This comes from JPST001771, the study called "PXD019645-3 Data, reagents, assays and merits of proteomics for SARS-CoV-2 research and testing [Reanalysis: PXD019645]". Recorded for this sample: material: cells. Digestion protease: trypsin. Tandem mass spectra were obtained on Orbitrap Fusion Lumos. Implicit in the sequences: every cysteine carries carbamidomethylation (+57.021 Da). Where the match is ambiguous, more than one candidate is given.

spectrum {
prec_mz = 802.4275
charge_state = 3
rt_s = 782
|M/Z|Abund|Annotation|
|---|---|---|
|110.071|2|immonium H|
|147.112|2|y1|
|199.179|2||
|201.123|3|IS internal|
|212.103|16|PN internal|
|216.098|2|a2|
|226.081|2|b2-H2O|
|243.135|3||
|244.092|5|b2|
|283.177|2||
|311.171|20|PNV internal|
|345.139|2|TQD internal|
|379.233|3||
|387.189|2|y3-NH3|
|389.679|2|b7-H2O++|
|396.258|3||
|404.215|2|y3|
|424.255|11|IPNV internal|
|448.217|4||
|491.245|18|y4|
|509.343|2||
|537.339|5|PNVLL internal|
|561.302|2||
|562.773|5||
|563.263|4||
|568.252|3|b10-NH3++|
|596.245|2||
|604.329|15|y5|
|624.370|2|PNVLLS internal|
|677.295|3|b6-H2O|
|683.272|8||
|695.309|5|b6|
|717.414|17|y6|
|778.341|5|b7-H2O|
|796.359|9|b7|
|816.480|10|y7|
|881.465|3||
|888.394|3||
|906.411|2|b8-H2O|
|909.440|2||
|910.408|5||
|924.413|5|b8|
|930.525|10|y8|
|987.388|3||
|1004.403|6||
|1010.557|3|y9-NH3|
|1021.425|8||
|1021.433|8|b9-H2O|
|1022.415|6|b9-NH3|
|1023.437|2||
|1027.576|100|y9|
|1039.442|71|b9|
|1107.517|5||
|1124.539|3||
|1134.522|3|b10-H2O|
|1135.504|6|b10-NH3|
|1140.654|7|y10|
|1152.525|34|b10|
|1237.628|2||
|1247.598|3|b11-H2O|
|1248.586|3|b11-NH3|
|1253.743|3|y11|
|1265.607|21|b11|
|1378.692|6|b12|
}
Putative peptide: ENISHNTQDILIPNVLLSQEK, very high, 99%
Modifications: none; Molecular formula: C104H173N29O36; Calculated mass: 2404.2598 Da; Precursor mass error: +0.4 ppm; Explained intensity: 84%; Bonds covered: 15 of 20; Precursor neutral mass: 2404.261 Da; Residues the ladder does not order: E1-N2, I3-N6, Q19-E20